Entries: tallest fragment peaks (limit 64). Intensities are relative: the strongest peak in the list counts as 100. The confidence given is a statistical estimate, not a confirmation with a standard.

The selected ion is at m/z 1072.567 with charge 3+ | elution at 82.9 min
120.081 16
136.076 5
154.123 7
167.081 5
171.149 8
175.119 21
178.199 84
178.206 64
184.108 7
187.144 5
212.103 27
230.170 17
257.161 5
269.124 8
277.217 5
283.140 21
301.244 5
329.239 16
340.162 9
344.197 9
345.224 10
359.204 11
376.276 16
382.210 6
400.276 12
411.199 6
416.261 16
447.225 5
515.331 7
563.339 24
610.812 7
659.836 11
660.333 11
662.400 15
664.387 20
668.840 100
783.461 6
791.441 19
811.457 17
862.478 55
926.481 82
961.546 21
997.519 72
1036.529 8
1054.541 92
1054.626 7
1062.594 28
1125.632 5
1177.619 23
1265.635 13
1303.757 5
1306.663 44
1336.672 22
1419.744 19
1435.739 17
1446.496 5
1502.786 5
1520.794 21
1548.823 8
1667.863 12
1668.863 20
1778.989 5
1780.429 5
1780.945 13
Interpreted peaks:
175.119,y1+ +R
345.224,y3+ +AV
416.261,y4+ +A
515.331,y5+ +V
662.400,y6+ +F
791.441,y7+ +E
862.478,y8+ +A
961.546,y9+ +V
1062.594,y10+ +T
1177.619,y11+ +D
1306.663,y12+ +E
1419.744,y13+ +L
1520.794,y14+ +T
1667.863,y15+ +F
1780.945,y16+ +I
329.239,b1+ +[TMT6plex]-V
400.276,b2+ +A
563.339,b3+ +Y
664.387,b4+ +T
811.457,b5+ +F
926.481,b6+ +D
997.519,b7+ +A
1054.541,b8+ +G
1265.635,b10+ +PN
1336.672,b11+ +A
1435.739,b12+ +V
1548.823,b13+ +I
257.161,y2-NH3+
1502.786,y14-H2O+
1036.529,b8-H2O+
301.244,a1+
783.461,a5+
184.108,PN-CO internal
212.103,PN internal
269.124,GPN internal
283.140,PNA internal
340.162,AGPN internal
382.210,PNAV internal
447.225,VAEF internal
120.081,imm F
136.076,imm Y
230.170,intact tag
1668.863,y15+ iso1
ID: [TMT6plex]-VAYTFDAGPNAVIFTLEDTVAEFVAAVR [99%]
Calculated mass: 3214.6753 Da
Explained intensity: 70%
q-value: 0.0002
Protein match: Diphosphomevalonate decarboxylase (Mvd, Q99JF5)
Residues: 301-328
Neutral mass: 3214.679 Da
Residues whose order the peaks leave open: P9-N10, A26-V27

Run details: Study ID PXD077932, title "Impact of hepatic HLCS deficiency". Sample from Mus musculus. Sample conditions: run type: fraction series; material: liver; genotype: Hlcs floxed; time: 24 h fasted; tmt mix: eGFP-injected control and iCre-injected Hlcs liver knockout; fraction: 11. Enzymatic digestion was performed using trypsin. Mass spectrometer Orbitrap Fusion Lumos, fragmentation HCD.